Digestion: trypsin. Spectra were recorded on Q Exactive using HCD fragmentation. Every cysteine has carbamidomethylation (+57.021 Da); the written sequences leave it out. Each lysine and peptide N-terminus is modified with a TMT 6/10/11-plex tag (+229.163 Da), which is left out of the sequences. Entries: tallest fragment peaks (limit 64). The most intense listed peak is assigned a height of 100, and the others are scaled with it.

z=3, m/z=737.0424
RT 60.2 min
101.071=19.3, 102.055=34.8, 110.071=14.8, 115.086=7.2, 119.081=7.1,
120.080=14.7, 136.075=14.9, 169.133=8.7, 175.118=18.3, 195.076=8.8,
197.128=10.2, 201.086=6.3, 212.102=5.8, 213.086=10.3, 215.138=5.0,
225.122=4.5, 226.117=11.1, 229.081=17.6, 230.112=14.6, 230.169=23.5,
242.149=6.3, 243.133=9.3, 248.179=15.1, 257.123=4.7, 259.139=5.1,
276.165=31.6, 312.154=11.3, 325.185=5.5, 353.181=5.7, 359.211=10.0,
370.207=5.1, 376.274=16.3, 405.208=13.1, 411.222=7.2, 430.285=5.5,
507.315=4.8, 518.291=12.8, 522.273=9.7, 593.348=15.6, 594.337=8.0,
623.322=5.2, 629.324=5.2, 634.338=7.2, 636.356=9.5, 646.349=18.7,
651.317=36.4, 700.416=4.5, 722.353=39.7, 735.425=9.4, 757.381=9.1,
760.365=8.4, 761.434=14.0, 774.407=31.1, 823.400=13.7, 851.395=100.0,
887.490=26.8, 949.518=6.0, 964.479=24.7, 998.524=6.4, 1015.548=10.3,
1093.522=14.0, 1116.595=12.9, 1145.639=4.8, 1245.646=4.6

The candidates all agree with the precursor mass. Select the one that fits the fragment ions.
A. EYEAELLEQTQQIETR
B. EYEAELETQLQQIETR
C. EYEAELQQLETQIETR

B.

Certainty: confident
Peak annotations:
851.395 → b5
722.353 → b4
651.317 → b3
102.055 → Imm-E
276.165 → y2
774.407 → y6
887.490 → y7
964.479 → b6
230.169 → whole tag
101.071 → Imm-Q
646.349 → y5
175.118 → y1
136.075 → Imm-Y
230.112 → internal-TQ
1093.522 → b7
823.400 → a5
405.208 → y3
1116.595 → y9
518.291 → y4
1015.548 → y8
359.211 → b1
522.273 → b2
243.133 → internal-EL
757.381 → y6-NH3
998.524 → y8-NH3
242.149 → internal-QL
201.086 → internal-EA
212.102 → internal-TQ-H2O
623.322 → y10²⁺
629.324 → y5-NH3
259.139 → y2-NH3
370.207 → internal-QLQ
215.138 → internal-EL-CO
257.123 → internal-QQ
1245.646 → y10
225.122 → internal-EL-H2O